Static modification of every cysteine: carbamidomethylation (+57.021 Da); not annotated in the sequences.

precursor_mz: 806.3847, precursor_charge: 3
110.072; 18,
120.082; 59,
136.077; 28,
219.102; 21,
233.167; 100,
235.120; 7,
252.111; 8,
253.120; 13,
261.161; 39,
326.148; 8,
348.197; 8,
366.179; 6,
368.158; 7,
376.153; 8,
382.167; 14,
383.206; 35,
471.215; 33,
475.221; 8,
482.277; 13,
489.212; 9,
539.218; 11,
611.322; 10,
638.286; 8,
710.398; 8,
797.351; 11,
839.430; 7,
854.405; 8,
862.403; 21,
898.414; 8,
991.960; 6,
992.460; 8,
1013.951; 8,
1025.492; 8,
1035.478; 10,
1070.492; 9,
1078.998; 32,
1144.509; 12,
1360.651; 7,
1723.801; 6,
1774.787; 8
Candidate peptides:
  LFSSSTAPHETSFGEEVEVHNL	0.90
Molecular formula: C106H157N27O38
Theoretical neutral mass: 2416.1183 Da
Error: +5.8 ppm
Measured neutral mass: 2416.132 Da
Interpreted peaks: {"233.167": "a2", "120.082": "immonium F", "261.161": "b2", "383.206": "y3", "1078.998": "y20²⁺", "862.403": "y15²⁺", "110.072": "immonium H", "482.277": "y4", "611.322": "y5", "1035.478": "y19²⁺", "1070.492": "y20-NH3²⁺", "710.398": "y6", "252.111": "internal HN", "348.197": "b3", "992.460": "y18²⁺ 13C", "1025.492": "y9", "368.158": "internal HET", "839.430": "y7", "1360.651": "y12", "235.120": "internal PH", "1723.801": "y15", "366.179": "y3-NH3", "991.960": "y18²⁺"}

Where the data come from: The analysed material came from Homo sapiens. Fragmentation | HCD.